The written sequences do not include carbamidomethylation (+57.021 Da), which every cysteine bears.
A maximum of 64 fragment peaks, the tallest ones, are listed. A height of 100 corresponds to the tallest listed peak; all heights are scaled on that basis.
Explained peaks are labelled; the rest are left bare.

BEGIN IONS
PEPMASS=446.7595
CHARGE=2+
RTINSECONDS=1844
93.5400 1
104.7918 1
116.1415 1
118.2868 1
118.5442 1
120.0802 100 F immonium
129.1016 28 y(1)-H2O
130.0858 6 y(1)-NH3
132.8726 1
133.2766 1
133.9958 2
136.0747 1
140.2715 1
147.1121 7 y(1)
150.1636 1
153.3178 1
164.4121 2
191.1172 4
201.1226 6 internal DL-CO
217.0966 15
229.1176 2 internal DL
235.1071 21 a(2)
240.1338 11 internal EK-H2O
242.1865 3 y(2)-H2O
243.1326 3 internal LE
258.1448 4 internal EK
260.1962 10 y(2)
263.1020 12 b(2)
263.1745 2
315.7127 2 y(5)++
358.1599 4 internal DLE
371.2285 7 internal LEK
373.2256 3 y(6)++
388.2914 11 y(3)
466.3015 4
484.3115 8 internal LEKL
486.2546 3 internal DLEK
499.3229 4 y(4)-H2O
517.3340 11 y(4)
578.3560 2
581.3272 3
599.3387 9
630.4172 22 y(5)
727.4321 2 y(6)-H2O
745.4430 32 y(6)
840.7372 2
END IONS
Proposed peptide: FDLEKLK, probable, 95%
Chemical formula: C42H69N9O12 | Monoisotopic mass: 891.5066 Da | Precursor error: -2.4 ppm | Matched intensity: 85% | Bonds covered: 6 of 6 | Neutral mass: 891.504 Da | Residues the ladder does not order: none

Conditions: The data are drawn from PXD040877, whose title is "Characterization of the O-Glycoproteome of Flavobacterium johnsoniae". The sample was prepared from Flavobacterium johnsoniae UW101. Conditions of this sample: strain: UW101; extract: SDS-PAGE gel bands, trypsin digest. Proteins were cut into peptides with trypsin. The mass spectrometer used for acquisition was Orbitrap Fusion Lumos.